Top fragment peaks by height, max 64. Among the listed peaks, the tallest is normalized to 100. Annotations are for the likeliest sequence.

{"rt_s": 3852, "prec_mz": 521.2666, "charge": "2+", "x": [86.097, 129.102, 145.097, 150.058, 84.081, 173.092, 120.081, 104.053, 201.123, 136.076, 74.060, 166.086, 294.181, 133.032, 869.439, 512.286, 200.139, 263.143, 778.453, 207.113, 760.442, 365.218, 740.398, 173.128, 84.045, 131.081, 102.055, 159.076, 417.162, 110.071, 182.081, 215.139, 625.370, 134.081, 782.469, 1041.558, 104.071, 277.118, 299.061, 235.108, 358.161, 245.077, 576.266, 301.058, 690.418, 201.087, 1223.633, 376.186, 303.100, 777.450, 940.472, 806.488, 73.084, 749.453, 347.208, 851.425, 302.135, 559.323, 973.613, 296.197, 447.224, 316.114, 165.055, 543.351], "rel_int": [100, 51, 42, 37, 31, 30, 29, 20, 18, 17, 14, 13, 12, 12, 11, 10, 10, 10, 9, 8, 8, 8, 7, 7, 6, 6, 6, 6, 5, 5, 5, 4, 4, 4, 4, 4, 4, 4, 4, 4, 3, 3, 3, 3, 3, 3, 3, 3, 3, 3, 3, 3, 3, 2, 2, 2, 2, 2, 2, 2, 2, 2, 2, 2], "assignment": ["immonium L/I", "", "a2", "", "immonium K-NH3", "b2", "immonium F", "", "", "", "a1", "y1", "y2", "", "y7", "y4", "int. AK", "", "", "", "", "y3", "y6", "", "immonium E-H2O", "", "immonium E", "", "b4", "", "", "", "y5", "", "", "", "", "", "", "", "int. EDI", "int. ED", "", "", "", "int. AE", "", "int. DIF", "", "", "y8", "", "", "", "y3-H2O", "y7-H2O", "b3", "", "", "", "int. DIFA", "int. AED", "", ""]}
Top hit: TAEDIFAKF - secure, 99%
PTMs: none
Elemental formula: C49H72N10O15
Theoretical neutral mass: 1040.5179 Da
Matched intensity: 56%
Backbone bonds with an ion: 8 of 8
Measured neutral mass: 1040.519 Da

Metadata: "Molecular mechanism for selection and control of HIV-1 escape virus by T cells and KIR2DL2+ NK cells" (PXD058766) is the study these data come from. The study's record names Homo sapiens and Human immunodeficiency virus 1. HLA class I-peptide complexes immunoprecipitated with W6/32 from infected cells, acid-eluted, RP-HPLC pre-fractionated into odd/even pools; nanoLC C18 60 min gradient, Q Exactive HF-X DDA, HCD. Sample details: strain: CD4.221-C*12:02; material: B lymphoblastoid cells; treatment: HIV-1 NL4-3 PolV472A infection; genotype: virus Pol V472A mutant; time: 3 days post infection; extract: HLA class I peptides (W6/32 immunoprecipitation); fraction: even fraction pool. Data were acquired on peptides that had not been treated with a protease.